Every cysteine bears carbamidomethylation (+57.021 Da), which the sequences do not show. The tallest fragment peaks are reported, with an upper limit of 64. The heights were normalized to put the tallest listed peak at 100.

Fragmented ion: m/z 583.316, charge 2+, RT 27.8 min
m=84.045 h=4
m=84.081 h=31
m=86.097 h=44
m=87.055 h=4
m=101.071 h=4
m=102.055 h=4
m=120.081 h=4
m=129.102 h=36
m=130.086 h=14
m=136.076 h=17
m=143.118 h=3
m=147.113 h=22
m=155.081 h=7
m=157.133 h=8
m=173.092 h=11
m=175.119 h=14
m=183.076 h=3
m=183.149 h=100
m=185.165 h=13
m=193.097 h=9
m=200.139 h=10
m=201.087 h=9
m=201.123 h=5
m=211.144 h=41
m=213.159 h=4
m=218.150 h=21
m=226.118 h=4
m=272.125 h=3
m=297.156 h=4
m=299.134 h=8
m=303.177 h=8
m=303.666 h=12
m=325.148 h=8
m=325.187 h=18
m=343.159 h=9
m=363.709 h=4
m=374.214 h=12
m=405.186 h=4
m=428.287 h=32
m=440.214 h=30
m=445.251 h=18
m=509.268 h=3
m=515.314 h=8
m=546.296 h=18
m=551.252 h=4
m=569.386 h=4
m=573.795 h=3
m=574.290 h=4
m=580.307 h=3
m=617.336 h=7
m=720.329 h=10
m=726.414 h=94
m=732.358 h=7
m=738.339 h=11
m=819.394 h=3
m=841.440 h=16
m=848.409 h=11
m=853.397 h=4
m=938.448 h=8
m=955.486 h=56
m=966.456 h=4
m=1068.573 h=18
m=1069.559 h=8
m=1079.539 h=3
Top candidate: PLNDPNSPLAK, probability 99%
Modified residues: none | Monoisotopic mass: 1164.6139 Da | Share of listed intensity explained: 71% | Bonds covered: 8 of 10 | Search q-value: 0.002 | Observed mass: 1164.617 Da | Cleavage: one end was not made by the enzyme | Order taken from the database: P5-N6, P8-L9
Annotation: a2 at 183.149 | y7 at 726.414 | y9 at 955.486 | immonium L/I at 86.097 | b2 at 211.144 | y1-H2O at 129.102 | y4 at 428.287 | immonium K-NH3 at 84.081 | b4 at 440.214 | y1 at 147.113 | y2 at 218.150 | y10 at 1068.573 | b3 at 325.187 | y8 at 841.440 | y1-NH3 at 130.086 | b7 at 738.339 | b7-H2O at 720.329 | y2-H2O at 200.139 | int LND at 343.159 | int PNS at 299.134 | y5 at 515.314 | y9-NH3 at 938.448 | y2-NH3 at 201.123 | y7 2+ at 363.709 | immonium N at 87.055 | int PNSPLA at 580.307 | int PNSPL at 509.268

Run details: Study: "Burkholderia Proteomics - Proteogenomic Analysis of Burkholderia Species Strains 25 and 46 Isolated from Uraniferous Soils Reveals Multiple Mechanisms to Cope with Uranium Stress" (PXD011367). Species sampled: Burkholderia sp. H5.7(2011). Sample details: strain: SRS-46; genome: SAMN08567954; material: cells; treatment: uranyl nitrate; dose: 1000 µM uranium; time: 1 day; medium: 4 M medium with 0.04% yeast extract. The protein sample was treated with trypsin for digestion. Mass spectrometer used: Q Exactive.